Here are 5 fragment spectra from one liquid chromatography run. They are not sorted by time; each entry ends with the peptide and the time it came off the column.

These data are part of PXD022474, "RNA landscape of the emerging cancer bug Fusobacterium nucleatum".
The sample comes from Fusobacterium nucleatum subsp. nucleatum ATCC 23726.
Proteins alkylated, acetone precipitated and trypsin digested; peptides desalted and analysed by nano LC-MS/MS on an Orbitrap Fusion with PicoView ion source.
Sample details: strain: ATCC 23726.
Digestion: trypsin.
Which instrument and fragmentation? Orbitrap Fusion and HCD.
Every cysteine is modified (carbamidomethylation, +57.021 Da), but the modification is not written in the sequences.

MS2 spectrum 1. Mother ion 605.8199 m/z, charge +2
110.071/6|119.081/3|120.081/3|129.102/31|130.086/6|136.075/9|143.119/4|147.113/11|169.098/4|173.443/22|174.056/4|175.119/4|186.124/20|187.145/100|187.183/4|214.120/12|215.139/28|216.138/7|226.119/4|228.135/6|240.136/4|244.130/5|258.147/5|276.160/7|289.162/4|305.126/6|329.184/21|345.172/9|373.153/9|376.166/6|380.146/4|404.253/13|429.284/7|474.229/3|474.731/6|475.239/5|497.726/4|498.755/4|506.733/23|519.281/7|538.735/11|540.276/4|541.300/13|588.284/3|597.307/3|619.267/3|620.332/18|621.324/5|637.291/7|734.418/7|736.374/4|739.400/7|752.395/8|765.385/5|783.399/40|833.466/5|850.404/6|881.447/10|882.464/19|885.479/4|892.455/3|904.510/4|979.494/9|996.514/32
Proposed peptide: TLNVYTDKEK (confidence 0.99)
Ions assigned:
- 129.102: y1-H2O
- 130.086: y1-NH3
- 136.075: Y immonium
- 147.113: y1
- 186.124: int. NV-CO
- 187.145: a2
- 214.120: int. NV
- 215.139: b2
- 228.135: int. LN
- 244.130: int. DK
- 258.147: y2-H2O
- 276.160: y2
- 329.184: b3
- 380.146: int. YTD
- 404.253: y3
- 498.755: y8^2
- 519.281: y4
- 597.307: prec-NH3^2
- 620.332: y5
- 765.385: y6-H2O
- 783.399: y6
- 882.464: y7
- 979.494: y8-NH3
- 996.514: y8
RT (min): 19.8

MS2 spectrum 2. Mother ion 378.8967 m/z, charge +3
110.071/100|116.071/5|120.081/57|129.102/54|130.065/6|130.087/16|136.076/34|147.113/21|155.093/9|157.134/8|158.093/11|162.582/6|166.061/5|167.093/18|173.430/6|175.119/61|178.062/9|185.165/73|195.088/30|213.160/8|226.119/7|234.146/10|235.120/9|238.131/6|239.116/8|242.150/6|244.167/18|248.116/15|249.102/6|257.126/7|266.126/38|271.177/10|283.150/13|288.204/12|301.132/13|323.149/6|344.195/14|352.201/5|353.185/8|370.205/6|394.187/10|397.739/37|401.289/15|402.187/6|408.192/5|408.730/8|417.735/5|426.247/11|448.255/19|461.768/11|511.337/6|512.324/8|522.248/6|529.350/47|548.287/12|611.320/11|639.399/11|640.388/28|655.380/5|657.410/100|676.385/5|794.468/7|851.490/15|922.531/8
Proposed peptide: VIAGHQQLLR (confidence 0.99)
Ions assigned:
- 110.071: H immonium
- 158.093: y1-NH3
- 167.093: int. GH-CO
- 175.119: y1
- 185.165: a2
- 195.088: int. GH
- 213.160: b2
- 238.131: int. HQ-CO
- 242.150: int. QL
- 257.126: int. QQ
- 266.126: int. HQ
- 271.177: y2-NH3
- 288.204: y2
- 323.149: int. GHQ
- 394.187: int. HQQ
- 397.739: y6^2
- 401.289: y3
- 417.735: y7-NH3^2
- 426.247: y7^2
- 461.768: y8^2
- 511.337: y4-H2O
- 512.324: y4-NH3
- 529.350: y4
- 640.388: y5-NH3
- 657.410: y5
- 794.468: y6
- 851.490: y7
- 922.531: y8
RT (min): 21.2

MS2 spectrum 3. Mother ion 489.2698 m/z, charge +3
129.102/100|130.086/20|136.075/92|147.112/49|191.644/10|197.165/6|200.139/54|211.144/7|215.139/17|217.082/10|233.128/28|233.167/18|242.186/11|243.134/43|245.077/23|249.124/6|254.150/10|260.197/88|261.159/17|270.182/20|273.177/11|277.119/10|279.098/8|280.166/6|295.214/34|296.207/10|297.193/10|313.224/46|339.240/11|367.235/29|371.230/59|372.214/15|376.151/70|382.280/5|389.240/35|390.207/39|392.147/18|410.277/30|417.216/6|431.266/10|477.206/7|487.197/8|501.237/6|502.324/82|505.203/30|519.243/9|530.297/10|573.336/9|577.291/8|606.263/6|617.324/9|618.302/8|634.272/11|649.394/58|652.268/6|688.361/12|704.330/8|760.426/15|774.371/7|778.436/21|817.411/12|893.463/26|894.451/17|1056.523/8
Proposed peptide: AKIPYDEFLEIK (confidence 0.99)
Ions assigned:
- 129.102: y1-H2O
- 130.086: y1-NH3
- 136.075: Y immonium
- 147.112: y1
- 200.139: b2
- 211.144: int. IP
- 215.139: int. LE-CO
- 217.082: int. DE-CO
- 233.167: int. FL-CO
- 242.186: y2-H2O
- 243.134: int. LE
- 245.077: int. DE
- 249.124: int. EF-CO
- 260.197: y2
- 261.159: int. FL
- 277.119: int. EF
- 279.098: int. YD
- 295.214: b3-H2O
- 313.224: b3
- 339.240: int. KIP
- 371.230: y3-H2O
- 372.214: y3-NH3
- 376.151: int. PYD
- 382.280: a4
- 389.240: y3
- 392.147: int. DEF
- 410.277: b4
- 502.324: y4
- 519.243: int. EFLE
- 573.336: b5
- 577.291: y9^2
- 649.394: y5
- 688.361: b6
- 760.426: y6-H2O
- 778.436: y6
- 817.411: b7
- 893.463: y7
- 1056.523: y8
RT (min): 30.7

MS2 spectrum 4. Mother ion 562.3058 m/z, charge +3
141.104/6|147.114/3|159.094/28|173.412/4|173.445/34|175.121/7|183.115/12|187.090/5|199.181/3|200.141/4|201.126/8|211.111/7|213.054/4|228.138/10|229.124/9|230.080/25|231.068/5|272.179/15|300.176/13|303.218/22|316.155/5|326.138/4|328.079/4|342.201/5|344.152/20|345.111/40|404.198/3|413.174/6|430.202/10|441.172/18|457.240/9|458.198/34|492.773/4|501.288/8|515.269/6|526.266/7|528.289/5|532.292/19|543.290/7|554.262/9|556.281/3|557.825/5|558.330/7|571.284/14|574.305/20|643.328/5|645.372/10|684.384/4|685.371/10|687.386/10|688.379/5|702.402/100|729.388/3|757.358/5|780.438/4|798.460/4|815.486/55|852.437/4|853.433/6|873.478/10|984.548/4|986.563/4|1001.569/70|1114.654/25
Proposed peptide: INDDIIWIGINDRK (confidence 0.99)
Ions assigned:
- 147.114: y1
- 159.094: W immonium
- 200.141: a2
- 201.126: int. DI-CO
- 211.111: b2-NH3
- 228.138: b2
- 229.124: int. DI
- 230.080: int. ND
- 272.179: int. IW-CO
- 300.176: int. IW
- 303.218: y2
- 326.138: b3-NH3
- 344.152: int. DDI
- 345.111: int. NDD
- 430.202: a4
- 441.172: b4-NH3
- 457.240: int. DDII
- 458.198: b4
- 492.773: y8-NH3^2
- 501.288: y8^2
- 515.269: y4-NH3
- 528.289: int. DIIW
- 532.292: y4
- 557.825: y9^2
- 571.284: b5
- 645.372: y5
- 684.384: y6-H2O
- 685.371: y6-NH3
- 702.402: y6
- 798.460: y7-NH3
- 815.486: y7
- 852.437: b7-H2O
- 984.548: y8-NH3
- 1001.569: y8
- 1114.654: y9
RT (min): 31.6

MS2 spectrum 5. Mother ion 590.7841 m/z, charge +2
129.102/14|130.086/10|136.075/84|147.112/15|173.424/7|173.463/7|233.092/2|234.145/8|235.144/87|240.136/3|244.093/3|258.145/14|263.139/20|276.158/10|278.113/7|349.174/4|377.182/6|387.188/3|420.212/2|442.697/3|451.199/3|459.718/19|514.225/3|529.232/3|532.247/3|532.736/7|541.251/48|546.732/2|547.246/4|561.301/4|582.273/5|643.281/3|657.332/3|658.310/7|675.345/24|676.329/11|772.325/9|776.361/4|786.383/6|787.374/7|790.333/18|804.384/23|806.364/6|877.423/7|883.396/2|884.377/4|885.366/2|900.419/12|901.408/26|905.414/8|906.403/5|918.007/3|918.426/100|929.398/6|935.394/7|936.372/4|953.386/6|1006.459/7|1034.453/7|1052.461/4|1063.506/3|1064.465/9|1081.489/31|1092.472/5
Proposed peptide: VYNENREEK (confidence 0.99)
Ions assigned:
- 129.102: y1-H2O
- 130.086: y1-NH3
- 136.075: Y immonium
- 147.112: y1
- 235.144: a2
- 244.093: int. NE
- 258.145: y2-H2O
- 263.139: b2
- 276.158: y2
- 278.113: int. YN
- 377.182: b3
- 387.188: y3-H2O
- 451.199: y7-NH3^2
- 459.718: y7^2
- 532.247: y8-H2O^2
- 532.736: y8-NH3^2
- 541.251: y8^2
- 561.301: y4
- 582.273: prec-NH3^2
- 657.332: y5-H2O
- 658.310: y5-NH3
- 675.345: y5
- 776.361: b6
- 786.383: y6-H2O
- 804.384: y6
- 900.419: y7-H2O
- 901.408: y7-NH3
- 905.414: b7
- 918.426: y7
- 1006.459: a8
- 1034.453: b8
- 1064.465: y8-NH3
- 1081.489: y8
RT (min): 14.0